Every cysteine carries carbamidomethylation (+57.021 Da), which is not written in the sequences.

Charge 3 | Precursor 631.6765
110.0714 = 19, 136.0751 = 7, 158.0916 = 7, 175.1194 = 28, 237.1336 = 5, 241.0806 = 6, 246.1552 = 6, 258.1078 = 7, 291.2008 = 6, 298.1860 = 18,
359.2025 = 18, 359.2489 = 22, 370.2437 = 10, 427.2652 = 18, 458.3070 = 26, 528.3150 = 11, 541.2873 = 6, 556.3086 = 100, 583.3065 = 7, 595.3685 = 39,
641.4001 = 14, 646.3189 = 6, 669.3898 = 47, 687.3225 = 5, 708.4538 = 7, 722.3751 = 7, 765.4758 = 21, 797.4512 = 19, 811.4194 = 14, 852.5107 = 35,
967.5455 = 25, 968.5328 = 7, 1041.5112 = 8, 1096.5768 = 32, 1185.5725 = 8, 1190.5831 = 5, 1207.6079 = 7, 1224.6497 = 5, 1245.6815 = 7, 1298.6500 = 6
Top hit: (me2)-KAAAGELQEDSGLHVLAR
Chance of being right: 0.50
Not ruled out: K(me2)AAAGELQEDSGLHVLAR, 0.40
Protein's organism: Mus musculus
Precursor neutral mass: 1892.008 Da
Fragment assignments, taking the likeliest candidate:
mz,ion
110.0714,immonium H
158.0916,y1-NH3
175.1194,y1
237.1336,internal HV
246.1552,y2
258.1078,internal QE
298.1860,y5 2+
370.2437,b4
427.2652,b5
458.3070,y4
528.3150,a6
556.3086,b6
595.3685,y5
641.4001,a7
669.3898,b7
708.4538,y6
765.4758,y7
797.4512,b8
852.5107,y8
967.5455,y9
1041.5112,b10
1096.5768,y10
1185.5725,b12
1207.6079,y11-NH3
1224.6497,y11
1298.6500,b13

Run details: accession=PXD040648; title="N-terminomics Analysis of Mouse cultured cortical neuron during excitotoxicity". Sample species: Mus musculus. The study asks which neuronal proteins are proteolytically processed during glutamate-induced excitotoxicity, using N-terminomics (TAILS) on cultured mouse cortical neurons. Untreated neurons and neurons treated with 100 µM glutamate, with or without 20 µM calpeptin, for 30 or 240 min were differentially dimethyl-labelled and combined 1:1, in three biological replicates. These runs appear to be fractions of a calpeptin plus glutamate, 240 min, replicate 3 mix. Enzyme: trypsin. MS instrument: LTQ Orbitrap | fragmentation: HCD.